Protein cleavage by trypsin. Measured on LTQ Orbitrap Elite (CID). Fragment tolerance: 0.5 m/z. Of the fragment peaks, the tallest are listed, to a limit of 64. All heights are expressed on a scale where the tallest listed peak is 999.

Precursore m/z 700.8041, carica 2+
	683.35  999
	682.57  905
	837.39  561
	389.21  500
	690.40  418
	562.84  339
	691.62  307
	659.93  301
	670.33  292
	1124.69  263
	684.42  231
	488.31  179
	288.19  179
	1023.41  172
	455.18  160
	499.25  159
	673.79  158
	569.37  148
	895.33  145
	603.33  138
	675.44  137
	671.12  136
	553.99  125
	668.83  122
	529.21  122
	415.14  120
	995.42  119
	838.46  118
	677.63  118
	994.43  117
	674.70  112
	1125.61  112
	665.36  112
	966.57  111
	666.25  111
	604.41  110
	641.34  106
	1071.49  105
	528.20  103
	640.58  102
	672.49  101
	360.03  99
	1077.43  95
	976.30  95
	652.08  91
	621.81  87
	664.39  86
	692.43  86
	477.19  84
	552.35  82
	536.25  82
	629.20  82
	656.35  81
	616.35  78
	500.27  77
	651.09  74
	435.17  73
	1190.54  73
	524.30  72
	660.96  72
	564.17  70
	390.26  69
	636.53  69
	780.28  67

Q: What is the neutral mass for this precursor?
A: With 1.00728 as the proton mass, (m/z − 1.00728) × 2 = 1399.594 Da.

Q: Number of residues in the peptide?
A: Length: 12 residues.

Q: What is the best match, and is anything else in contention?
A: EM[Oxidation]TGEM[Oxidation]SDVTLR, probability 0.99

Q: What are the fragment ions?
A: 288.19 y2, 389.21 y3, 488.31 y4, 603.33 y5, 690.40 y6, 837.39 y7, 966.57 y8, 1023.41 y9, 562.84 y10^2, 636.53 y11^2, 435.17 b4, 564.17 b5, 360.03 b3-H2O, 780.28 b7-H2O, 895.33 b8-H2O, 994.43 b9-H2O, 536.25 a5, 390.26 y3 iso1, 838.46 y7 iso1

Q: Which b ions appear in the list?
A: b4 and b5.

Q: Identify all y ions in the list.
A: y2, y3, y4, y5, y6, y7, y8, y9, y10 and y11.

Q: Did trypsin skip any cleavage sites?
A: No missed cleavages.

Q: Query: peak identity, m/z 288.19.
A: For m/z 288.19, the assignment is y2: the last 2 residues (LR), charge 1+.